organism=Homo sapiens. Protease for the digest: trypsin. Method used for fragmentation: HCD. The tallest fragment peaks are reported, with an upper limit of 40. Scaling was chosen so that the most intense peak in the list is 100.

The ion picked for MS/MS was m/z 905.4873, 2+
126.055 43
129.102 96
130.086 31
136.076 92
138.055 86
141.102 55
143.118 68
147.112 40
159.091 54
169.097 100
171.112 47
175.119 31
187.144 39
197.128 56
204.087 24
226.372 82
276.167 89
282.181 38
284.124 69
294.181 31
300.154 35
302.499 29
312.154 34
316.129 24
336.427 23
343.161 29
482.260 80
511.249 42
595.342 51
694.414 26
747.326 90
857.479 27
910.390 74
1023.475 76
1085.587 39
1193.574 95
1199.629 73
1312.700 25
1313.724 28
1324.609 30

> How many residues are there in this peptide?
It has 16 residues.

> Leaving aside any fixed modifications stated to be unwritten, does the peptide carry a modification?
No modifications to list.

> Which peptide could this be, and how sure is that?
LTDPALNDLYVISTFK, probability 0.99

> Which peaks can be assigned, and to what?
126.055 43 ?
129.102 96 y1-H2O
130.086 31 y1-NH3
136.076 92 imm Y
138.055 86 ?
141.102 55 ?
143.118 68 ?
147.112 40 y1
159.091 54 ?
169.097 100 ?
171.112 47 ?
175.119 31 ?
187.144 39 a2
197.128 56 b2-H2O
204.087 24 ?
226.372 82 ?
276.167 89 ?
282.181 38 internal PAL
284.124 69 internal DPA
294.181 31 y2
300.154 35 ?
302.499 29 ?
312.154 34 b3-H2O
316.129 24 ?
336.427 23 ?
343.161 29 internal LND
482.260 80 y4
511.249 42 internal PALND
595.342 51 y5
694.414 26 y6
747.326 90 ?
857.479 27 y7
910.390 74 ?
1023.475 76 ?
1085.587 39 y9
1193.574 95 ?
1199.629 73 y10
1312.700 25 ?
1313.724 28 ?
1324.609 30 ?

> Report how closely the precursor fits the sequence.
Taking 905.4853 as the calculated m/z, the error equals +2.2 ppm.